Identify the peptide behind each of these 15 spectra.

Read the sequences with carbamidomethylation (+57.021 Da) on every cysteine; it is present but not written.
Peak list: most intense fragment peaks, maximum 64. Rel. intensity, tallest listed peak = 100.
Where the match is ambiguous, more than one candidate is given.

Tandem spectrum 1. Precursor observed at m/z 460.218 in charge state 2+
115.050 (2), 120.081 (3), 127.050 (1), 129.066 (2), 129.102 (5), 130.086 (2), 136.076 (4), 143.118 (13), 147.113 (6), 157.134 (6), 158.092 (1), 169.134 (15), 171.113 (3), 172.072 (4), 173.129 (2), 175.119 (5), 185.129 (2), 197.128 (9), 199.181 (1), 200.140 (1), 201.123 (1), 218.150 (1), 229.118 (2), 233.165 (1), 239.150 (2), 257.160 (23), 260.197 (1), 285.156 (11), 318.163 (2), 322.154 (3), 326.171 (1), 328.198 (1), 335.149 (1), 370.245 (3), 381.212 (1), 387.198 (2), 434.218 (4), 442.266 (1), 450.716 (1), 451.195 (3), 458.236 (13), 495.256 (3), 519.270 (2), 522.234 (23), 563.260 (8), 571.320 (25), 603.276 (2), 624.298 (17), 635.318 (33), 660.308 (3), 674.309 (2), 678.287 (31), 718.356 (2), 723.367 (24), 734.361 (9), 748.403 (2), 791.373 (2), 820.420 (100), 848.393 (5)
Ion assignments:
175.119: y1
335.149: y2
434.218: y3
563.260: y4
678.287: y5
791.373: y6
848.393: y7
129.066: b2
158.092: y1-17
Likeliest peptide: AGIDEVCR (90%)
Chemical formula: C36H62N12O14S
Cleavages seen: 7 of 7

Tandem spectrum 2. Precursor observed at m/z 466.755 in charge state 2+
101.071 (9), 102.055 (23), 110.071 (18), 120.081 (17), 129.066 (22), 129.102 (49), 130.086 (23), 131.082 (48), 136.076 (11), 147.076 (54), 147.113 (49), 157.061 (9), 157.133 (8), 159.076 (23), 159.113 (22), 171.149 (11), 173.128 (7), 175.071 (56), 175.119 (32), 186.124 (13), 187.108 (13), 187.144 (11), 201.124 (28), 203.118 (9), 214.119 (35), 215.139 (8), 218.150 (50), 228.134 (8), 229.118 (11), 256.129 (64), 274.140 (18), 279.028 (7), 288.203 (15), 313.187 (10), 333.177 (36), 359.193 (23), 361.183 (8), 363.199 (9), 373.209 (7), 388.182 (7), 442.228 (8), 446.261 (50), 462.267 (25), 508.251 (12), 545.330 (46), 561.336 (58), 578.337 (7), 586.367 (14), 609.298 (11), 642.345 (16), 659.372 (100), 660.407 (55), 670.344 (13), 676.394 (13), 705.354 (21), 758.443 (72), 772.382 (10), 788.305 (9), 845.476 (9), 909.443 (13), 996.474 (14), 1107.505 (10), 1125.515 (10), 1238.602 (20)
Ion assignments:
147.113: y1
218.150: y2
333.177: y3
446.261: y4
545.330: y5
659.372: y6
758.443: y7
845.476: y8
175.071: b2
274.140: b3
388.182: b4
129.102: y1-18
130.086: y1-17
201.124: y2-17
642.345: y6-17
157.061: b2-18
256.129: b3-18
147.076: a2
159.113: internal SV-28
186.124: internal VN-28
187.108: internal SV
214.119: internal VN
229.118: internal ID
313.187: internal VNV
442.228: internal NVID
Likeliest peptide: SSVNVIDAK (99%)
Chemical formula: C39H69N11O15
Cleavages seen: 8 of 8

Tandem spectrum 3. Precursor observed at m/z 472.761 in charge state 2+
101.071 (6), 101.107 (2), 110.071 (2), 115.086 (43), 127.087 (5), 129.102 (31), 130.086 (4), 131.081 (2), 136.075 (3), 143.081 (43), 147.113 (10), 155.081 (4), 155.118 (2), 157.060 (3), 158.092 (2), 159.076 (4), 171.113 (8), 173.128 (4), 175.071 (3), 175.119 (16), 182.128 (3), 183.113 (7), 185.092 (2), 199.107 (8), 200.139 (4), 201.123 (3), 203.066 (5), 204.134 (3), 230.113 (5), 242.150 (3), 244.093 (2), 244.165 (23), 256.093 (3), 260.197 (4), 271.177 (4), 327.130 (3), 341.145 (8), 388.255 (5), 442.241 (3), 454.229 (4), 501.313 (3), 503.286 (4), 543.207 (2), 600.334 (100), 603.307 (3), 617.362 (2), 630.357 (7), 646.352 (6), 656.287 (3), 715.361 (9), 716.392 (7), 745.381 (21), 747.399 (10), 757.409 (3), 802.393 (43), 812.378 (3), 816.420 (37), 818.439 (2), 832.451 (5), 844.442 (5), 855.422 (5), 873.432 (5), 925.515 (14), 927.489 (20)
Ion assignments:
175.119: y1
501.313: y4
630.357: y5
745.381: y6
816.420: y7
200.139: b2
158.092: y1-17
271.177: y2-17
182.128: b2-18
183.113: b2-17
101.107: a1
Likeliest peptide: KADENVLR (99%)
Chemical formula: C39H69N13O14
Cleavages seen: 5 of 7

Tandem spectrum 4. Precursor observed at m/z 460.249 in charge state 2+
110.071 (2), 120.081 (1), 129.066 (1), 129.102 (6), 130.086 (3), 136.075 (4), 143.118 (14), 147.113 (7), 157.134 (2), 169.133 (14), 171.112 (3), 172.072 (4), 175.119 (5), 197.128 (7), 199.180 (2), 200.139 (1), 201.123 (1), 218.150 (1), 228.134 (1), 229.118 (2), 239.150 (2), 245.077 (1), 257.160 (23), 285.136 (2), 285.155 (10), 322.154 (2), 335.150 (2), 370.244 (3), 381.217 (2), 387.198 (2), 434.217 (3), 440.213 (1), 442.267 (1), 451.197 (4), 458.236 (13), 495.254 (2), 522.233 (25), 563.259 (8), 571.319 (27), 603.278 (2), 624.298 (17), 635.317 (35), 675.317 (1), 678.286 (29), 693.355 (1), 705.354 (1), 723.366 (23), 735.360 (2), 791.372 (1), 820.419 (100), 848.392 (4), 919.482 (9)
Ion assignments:
147.113: y1
218.150: y2
381.217: y3
495.254: y4
624.298: y5
723.366: y6
820.419: y7
197.128: b2
129.102: y1-18
130.086: y1-17
200.139: y2-18
201.123: y2-17
705.354: y6-18
169.133: a2
919.482: parent
229.118: internal VE
440.213: internal PVEN
603.278: internal PVENY
136.075: Imm-Y
Likeliest peptide: VPVENYAK (99%)
Chemical formula: C42H66N10O13
Cleavages seen: 7 of 7

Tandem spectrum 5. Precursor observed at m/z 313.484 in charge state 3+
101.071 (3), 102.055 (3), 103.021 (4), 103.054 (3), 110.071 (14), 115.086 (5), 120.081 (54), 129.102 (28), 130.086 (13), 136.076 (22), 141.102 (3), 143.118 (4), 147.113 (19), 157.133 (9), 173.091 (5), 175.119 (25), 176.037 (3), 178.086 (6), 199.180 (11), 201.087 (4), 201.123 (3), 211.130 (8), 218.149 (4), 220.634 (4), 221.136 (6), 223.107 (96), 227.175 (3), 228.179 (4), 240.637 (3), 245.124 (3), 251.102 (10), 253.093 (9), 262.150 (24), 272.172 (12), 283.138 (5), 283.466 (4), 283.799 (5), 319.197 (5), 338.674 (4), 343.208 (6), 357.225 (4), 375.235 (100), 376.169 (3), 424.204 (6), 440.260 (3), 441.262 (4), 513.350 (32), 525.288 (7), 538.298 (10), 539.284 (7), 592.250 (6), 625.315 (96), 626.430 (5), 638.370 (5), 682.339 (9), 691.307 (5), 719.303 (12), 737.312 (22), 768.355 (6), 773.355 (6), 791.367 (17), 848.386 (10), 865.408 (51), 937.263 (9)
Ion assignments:
147.113: y1
218.149: y2
319.197: y3
539.284: y5
338.674: y6^2
791.367: y7
129.102: y1-18
130.086: y1-17
201.123: y2-17
773.355: y7-18
110.071: Imm-H
120.081: Imm-F
136.076: Imm-Y
Likeliest peptide: FDHGYTAK (99%)
Chemical formula: C43H59N11O13
Cleavages seen: 6 of 7

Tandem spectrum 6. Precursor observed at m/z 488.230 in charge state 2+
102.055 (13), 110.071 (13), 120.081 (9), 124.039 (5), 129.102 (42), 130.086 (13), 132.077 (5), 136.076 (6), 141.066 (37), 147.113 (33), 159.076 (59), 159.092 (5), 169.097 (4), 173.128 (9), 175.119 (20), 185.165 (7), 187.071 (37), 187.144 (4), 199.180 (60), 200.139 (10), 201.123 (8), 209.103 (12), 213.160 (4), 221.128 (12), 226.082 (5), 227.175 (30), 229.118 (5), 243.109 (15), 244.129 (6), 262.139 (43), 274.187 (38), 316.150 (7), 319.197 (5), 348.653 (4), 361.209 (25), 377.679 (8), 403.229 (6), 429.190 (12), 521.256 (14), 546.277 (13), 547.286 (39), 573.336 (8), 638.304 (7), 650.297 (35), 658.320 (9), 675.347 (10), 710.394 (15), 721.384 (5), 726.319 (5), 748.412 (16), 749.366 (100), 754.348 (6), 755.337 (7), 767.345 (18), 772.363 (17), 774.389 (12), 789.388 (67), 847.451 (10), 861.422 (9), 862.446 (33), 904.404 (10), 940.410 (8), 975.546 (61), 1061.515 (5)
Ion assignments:
147.113: y1
262.139: y2
361.209: y3
547.286: y4
675.347: y5
789.388: y6
187.071: b2
129.102: y1-18
130.086: y1-17
244.129: y2-18
658.320: y5-17
772.363: y6-17
159.076: a2
429.190: internal NQW
102.055: Imm-E
159.092: Imm-W
Likeliest peptide: GENQWVDK (99%)
Chemical formula: C42H62N12O15
Cleavages seen: 6 of 7

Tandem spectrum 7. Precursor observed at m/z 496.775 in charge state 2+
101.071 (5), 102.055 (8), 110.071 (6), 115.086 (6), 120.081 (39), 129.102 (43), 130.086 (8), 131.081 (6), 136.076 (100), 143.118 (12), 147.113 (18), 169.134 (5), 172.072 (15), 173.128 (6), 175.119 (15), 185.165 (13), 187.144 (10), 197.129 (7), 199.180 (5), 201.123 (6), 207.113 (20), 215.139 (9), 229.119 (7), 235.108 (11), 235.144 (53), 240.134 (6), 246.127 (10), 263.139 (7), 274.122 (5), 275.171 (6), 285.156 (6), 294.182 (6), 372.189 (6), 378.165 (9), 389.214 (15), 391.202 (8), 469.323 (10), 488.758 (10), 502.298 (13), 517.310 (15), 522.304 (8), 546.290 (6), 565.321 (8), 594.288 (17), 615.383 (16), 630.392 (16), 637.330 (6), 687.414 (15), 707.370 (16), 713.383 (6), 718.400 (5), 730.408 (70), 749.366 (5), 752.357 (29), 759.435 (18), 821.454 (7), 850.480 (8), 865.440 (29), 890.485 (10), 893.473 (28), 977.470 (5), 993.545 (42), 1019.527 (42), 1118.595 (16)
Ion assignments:
147.113: y1
275.171: y2
389.214: y3
502.298: y4
615.383: y5
730.408: y6
893.473: y7
263.139: b2
378.165: b3
129.102: y1-18
130.086: y1-17
372.189: y3-17
713.383: y6-17
235.144: a2
101.071: Imm-Q
136.076: Imm-Y
Likeliest peptide: VYDLLNQK (99%)
Chemical formula: C45H73N11O14
Cleavages seen: 7 of 7

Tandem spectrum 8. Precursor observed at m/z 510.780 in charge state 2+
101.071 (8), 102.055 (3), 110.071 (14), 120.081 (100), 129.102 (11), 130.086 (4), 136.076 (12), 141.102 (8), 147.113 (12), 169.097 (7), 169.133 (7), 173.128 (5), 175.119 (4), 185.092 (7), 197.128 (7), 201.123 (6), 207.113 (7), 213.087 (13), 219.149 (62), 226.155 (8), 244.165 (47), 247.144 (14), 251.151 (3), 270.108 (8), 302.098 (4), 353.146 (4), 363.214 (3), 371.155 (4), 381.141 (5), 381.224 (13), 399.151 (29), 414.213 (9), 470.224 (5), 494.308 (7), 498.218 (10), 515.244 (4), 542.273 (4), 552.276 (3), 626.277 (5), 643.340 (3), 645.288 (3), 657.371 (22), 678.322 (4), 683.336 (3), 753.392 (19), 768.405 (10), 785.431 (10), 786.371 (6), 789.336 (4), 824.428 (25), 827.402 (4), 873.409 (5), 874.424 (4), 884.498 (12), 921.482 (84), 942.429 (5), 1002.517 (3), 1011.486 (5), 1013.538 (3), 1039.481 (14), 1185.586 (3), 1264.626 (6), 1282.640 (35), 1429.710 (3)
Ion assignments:
147.113: y1
244.165: y2
753.392: y7
824.428: y8
921.482: y9
197.128: b2
129.102: y1-18
130.086: y1-17
226.155: y2-18
169.133: a2
120.081: Imm-F
Likeliest peptide: VPAGFSFAPK (99%)
Chemical formula: C50H73N11O12
Cleavages seen: 5 of 9

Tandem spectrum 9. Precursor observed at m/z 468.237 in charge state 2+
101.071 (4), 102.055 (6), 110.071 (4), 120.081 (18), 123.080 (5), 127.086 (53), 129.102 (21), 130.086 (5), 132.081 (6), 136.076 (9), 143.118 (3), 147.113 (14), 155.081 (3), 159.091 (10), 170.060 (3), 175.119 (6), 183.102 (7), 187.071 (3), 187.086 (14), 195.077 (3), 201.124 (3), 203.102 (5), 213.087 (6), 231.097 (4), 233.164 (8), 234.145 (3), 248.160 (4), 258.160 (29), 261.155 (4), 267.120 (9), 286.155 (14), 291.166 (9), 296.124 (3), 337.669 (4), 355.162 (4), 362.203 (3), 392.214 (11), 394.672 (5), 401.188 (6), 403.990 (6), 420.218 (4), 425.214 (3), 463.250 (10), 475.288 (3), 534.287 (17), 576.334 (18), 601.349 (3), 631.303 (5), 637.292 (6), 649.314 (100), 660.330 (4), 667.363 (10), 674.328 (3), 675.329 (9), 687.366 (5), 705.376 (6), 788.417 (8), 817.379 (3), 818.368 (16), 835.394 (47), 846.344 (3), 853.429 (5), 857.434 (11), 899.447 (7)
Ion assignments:
147.113: y1
248.160: y2
362.203: y3
475.288: y4
576.334: y5
705.376: y6
231.097: b2
129.102: y1-18
130.086: y1-17
687.366: y6-18
788.417: y7-18
213.087: b2-18
102.055: a1
203.102: a2
Likeliest peptide: (+42.01)-STETLNTK (90%)
Chemical formula: C38H66N10O17
Cleavages seen: 6 of 7
Another precursor seems to contribute: VWDAATGSK (2+), giving y2 234.145, b2 286.155, y3 291.166, y4 392.214, y5 463.250, y6 534.287, y7 649.314, y8 835.394

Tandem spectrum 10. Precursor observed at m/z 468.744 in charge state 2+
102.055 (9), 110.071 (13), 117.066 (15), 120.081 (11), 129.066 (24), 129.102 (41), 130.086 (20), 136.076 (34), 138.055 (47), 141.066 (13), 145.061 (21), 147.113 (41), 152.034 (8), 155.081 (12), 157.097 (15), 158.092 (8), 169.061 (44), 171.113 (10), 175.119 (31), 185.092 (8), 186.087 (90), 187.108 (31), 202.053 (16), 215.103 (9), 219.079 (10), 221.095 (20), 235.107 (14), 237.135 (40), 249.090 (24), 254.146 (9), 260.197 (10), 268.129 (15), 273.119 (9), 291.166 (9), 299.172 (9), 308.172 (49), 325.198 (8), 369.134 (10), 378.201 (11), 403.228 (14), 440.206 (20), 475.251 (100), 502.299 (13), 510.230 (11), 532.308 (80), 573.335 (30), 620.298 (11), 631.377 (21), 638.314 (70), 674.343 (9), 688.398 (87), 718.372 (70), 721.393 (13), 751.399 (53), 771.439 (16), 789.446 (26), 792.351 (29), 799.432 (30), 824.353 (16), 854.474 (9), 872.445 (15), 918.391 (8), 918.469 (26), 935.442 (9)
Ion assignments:
147.113: y1
260.197: y2
532.308: y5
631.377: y6
688.398: y7
789.446: y8
249.090: b2
129.102: y1-18
130.086: y1-17
771.439: y8-18
185.092: b2-64
221.095: a2
273.119: internal GNT
Likeliest peptide: M(+15.99)TGVGNTLK (99%)
Chemical formula: C38H69N11O14S
Cleavages seen: 6 of 8

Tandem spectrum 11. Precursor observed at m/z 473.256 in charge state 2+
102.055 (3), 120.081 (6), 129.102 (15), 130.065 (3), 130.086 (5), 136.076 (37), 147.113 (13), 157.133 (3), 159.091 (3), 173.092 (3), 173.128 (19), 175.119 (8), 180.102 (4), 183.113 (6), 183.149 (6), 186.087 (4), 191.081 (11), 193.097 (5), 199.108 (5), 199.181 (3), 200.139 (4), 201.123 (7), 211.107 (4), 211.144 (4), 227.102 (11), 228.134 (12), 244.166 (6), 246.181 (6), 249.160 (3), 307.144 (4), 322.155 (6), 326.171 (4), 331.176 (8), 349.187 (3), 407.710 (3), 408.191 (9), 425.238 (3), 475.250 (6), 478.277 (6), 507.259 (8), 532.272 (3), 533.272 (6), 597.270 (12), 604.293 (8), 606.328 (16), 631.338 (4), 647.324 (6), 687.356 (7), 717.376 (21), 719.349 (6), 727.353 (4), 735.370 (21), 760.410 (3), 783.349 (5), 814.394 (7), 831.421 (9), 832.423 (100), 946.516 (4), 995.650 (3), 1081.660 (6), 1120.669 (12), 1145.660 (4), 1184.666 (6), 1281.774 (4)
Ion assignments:
147.113: y1
307.144: y2
408.191: y3
507.259: y4
606.328: y5
735.370: y6
832.423: y7
211.144: b2
129.102: y1-18
130.086: y1-17
407.710: y7-18^2
183.149: a2
326.171: internal PEV
425.238: internal PEVV
102.055: Imm-E
Likeliest peptide: LPEVVTCK (99%)
Chemical formula: C41H72N10O13S
Cleavages seen: 7 of 7

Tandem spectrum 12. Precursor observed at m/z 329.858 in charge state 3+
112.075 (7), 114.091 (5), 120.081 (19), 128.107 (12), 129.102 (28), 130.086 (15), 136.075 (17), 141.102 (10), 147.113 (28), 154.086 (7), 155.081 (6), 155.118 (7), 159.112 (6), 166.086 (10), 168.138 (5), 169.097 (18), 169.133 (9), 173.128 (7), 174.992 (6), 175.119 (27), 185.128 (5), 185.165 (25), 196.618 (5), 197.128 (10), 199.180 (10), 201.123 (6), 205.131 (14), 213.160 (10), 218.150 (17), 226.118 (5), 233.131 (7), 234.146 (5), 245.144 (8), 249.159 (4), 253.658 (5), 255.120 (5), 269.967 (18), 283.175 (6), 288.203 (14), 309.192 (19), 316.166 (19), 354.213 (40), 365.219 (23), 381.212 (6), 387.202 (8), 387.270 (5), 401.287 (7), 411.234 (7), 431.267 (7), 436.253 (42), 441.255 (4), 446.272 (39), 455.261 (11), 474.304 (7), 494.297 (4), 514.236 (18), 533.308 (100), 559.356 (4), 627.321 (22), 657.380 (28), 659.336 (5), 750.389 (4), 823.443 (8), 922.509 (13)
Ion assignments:
147.113: y1
218.150: y2
365.219: y3
436.253: y4
533.308: y5
283.175: b3
354.213: b4
455.261: b5
129.102: y1-18
130.086: y1-17
201.123: y2-17
169.097: b2-17
823.443: b9-18
226.118: internal GPA
316.166: internal PAF
387.202: internal PAFA
120.081: Imm-F
Likeliest peptide: KGPATPAFAK (99%)
Chemical formula: C46H74N12O12
Cleavages seen: 7 of 9

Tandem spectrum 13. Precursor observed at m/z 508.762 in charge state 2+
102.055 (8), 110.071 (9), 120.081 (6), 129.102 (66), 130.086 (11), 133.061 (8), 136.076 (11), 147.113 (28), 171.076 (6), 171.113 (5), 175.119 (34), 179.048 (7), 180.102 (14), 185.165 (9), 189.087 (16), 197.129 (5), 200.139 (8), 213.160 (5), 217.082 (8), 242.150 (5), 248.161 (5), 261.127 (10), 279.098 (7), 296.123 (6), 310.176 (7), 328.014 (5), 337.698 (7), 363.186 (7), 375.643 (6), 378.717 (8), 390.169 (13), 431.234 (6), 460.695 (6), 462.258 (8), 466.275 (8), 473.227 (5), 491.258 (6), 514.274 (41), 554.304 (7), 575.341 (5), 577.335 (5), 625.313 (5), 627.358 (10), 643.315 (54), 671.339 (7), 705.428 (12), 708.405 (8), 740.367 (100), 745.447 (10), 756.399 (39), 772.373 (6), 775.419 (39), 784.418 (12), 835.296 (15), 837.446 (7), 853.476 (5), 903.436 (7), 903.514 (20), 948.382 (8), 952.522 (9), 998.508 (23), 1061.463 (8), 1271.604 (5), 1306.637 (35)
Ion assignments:
175.119: y1
514.274: y4
627.358: y5
756.399: y6
903.436: y7
261.127: b2
390.169: b3
197.129: b2-64
102.055: Imm-E
Likeliest peptide: LM(+15.99)ELPNQR (99%)
Chemical formula: C42H73N13O14S
Cleavages seen: 5 of 7

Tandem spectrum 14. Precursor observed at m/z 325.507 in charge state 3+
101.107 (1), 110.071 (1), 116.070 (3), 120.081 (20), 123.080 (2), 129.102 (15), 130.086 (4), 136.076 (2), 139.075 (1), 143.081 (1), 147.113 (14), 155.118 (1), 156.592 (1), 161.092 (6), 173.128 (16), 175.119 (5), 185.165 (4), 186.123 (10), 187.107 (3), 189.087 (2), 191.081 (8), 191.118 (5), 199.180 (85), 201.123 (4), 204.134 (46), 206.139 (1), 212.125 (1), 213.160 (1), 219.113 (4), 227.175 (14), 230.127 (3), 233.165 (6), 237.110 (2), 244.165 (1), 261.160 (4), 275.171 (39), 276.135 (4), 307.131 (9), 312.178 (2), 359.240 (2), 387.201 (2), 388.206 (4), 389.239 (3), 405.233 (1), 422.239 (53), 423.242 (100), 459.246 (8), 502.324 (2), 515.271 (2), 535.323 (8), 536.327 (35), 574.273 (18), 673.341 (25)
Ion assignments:
175.119: y1
312.178: y2
156.592: y2^2
459.246: y3
230.127: y3^2
574.273: y4
673.341: y5
189.087: b2
161.092: a2
110.071: Imm-H
120.081: Imm-F
Likeliest peptide: TSIVDFHR (90%)
Chemical formula: C43H67N13O13
Cleavages seen: 6 of 7

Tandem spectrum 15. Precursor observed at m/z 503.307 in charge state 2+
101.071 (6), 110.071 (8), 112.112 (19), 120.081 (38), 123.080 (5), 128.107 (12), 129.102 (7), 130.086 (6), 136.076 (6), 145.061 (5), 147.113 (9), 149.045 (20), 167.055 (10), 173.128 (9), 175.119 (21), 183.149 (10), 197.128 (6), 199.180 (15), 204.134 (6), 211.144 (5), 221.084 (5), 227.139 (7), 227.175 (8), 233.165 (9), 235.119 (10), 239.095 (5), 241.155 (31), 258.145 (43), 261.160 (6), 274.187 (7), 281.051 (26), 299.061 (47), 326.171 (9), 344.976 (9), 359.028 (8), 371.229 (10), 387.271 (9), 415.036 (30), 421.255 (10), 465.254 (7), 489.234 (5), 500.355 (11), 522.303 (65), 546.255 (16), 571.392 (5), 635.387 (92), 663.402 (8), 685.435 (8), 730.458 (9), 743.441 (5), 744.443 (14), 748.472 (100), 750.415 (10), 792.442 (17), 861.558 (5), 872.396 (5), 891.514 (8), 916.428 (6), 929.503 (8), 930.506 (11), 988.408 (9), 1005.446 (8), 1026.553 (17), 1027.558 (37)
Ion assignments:
175.119: y1
274.187: y2
421.255: y3
522.303: y4
635.387: y5
748.472: y6
861.558: y7
145.061: b2
258.145: b3
371.229: b4
730.458: y6-18
199.180: internal IL-28
227.175: internal IL
120.081: Imm-F
Likeliest peptide: SGILLTFVR (99%)
Chemical formula: C47H80N12O12
Cleavages seen: 7 of 8

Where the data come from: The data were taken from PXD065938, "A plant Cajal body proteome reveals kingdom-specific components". Species of origin: Nicotiana benthamiana. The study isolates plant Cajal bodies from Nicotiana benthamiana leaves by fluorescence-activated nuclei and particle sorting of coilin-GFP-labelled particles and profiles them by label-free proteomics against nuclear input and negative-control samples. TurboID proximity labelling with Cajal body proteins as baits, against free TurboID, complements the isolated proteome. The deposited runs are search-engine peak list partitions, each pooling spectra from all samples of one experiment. Peptides were generated by digestion with trypsin. Fragment m/z values are singly charged equivalents where a charge could be assigned, and as recorded otherwise.